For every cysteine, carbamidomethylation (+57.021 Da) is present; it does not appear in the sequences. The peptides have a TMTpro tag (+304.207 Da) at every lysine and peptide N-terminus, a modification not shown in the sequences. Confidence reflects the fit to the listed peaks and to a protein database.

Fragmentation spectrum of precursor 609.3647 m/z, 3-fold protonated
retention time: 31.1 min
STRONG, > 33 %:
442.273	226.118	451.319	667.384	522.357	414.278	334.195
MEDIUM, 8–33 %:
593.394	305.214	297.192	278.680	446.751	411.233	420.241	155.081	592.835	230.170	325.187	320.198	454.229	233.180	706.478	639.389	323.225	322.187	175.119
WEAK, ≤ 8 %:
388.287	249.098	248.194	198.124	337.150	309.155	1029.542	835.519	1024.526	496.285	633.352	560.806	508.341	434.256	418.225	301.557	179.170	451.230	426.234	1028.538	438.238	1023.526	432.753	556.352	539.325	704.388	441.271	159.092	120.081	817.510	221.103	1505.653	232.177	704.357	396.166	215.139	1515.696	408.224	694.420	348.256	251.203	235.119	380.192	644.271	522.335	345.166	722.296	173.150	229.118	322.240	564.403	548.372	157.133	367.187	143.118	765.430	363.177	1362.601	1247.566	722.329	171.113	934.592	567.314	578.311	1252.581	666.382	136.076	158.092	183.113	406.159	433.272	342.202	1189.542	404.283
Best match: HPQPGAVELAAK
Confidence: secure, 99%
Modifications: only the fixed ones; Elemental formula: C70[13C]14H138N18[15N]4O22; Calculated mass: 1825.0707 Da; Share of listed intensity explained: 62%; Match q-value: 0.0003; Observed mass: 1825.072 Da; Order not fixed by the main ion series: P4-G5
Marked peaks: 143.118: internal-AV-CO, 155.081: internal-PG, 171.113: internal-AV, 198.124: internal-PQ-CO, 226.118: internal-PQ, 229.118: internal-VE, 305.214: whole tag, 325.187: b3-H2O++, 334.195: b3++, 342.202: internal-VEL, 380.192: internal-PQPG, 411.233: b5++, 414.278: a1+, 438.238: b6-NH3++, 442.273: b1+, 446.751: b6++, 451.230: internal-PQPGA, 451.319: y1+, 454.229: internal-PGAVE, 496.285: b7++, 522.357: y2+, 539.325: b2+, 560.806: b8++, 567.314: internal-PGAVEL, 593.394: y3+, 639.389: a3+, 667.384: b3+, 706.478: y4+, 817.510: y5-H2O+, 835.519: y5+, 934.592: y6+

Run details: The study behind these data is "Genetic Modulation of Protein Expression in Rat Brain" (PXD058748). Sample source (organism): Rattus norvegicus. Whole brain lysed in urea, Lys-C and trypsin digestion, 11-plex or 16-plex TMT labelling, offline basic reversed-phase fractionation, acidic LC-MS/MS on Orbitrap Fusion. Experimental condition: material: whole brain. Proteins were cut into peptides with trypsin. Recorded with HCD fragmentation (instrument: Orbitrap Fusion).